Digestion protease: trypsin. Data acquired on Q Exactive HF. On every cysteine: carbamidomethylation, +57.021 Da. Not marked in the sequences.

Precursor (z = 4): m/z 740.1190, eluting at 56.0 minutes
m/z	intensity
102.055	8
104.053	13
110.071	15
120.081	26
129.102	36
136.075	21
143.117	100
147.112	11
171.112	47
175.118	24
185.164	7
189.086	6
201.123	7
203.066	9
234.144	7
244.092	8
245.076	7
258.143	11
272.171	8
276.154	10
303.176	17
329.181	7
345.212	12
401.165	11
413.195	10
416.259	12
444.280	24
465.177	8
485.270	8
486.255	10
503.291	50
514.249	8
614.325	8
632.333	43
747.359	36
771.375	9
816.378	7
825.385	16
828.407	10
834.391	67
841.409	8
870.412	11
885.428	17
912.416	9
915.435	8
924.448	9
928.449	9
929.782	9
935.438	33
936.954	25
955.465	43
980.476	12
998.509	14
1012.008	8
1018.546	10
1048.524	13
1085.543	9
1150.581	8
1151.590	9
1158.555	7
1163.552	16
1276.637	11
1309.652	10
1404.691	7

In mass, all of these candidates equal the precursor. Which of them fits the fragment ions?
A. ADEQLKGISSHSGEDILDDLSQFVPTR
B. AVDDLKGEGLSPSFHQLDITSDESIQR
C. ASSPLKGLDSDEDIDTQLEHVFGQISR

Pick B, AVDDLKGEGLSPSFHQLDITSDESIQR.

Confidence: 99%
Peaks accounted for: 102.055 immonium E; 110.071 immonium H; 120.081 immonium F; 143.117 a2; 171.112 b2; 175.118 y1; 189.086 TS internal; 201.123 LS internal; 203.066 SD internal; 244.092 GEG internal; 245.076 DE internal; 258.143 a3; 303.176 y2; 329.181 SIQ internal; 401.165 b4; 416.259 y3; 486.255 a5; 503.291 y4; 514.249 b5; 614.325 y5-H2O; 632.333 y5; 747.359 y6; 771.375 y13 2+; 816.378 y7-H2O; 828.407 b8; 834.391 y7; 841.409 b16 2+; 885.428 b9; 928.449 b26 3+; 929.782 y25 3+; 935.438 y8; 936.954 y16 2+; 955.465 b18 2+; 980.476 y17 2+; 998.509 b10; 1012.008 b19 2+; 1048.524 y9; 1085.543 b11; 1158.555 y21 2+; 1163.552 y10; 1276.637 y11; 1404.691 y12